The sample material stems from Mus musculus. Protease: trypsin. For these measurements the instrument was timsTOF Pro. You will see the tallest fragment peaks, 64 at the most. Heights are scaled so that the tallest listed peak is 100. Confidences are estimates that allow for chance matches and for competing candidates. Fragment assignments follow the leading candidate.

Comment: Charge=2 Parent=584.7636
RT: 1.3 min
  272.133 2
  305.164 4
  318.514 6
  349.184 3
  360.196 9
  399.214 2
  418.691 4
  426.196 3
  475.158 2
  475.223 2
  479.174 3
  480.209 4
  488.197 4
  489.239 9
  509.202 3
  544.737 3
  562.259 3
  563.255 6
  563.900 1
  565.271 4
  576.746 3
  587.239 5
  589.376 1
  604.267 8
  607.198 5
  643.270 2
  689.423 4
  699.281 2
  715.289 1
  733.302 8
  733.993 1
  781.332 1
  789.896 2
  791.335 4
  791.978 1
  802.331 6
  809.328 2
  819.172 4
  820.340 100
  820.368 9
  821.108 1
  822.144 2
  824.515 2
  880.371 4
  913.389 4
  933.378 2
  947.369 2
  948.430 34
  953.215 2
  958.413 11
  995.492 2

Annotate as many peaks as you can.
272.133: y_2-17
349.184: b_2
360.196: y_3
489.239: y_4
565.271: b_4
587.239: y_5-17
604.267: y_5
715.289: y_6-18
733.302: y_6
781.332: a_6
802.331: y_7-18
809.328: b_6
820.340: y_7
880.371: b_7
948.430: y_8

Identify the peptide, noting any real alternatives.
[Carbamidomethyl]-YKSEDEANR
Probability correct: 85%
Could also be: none close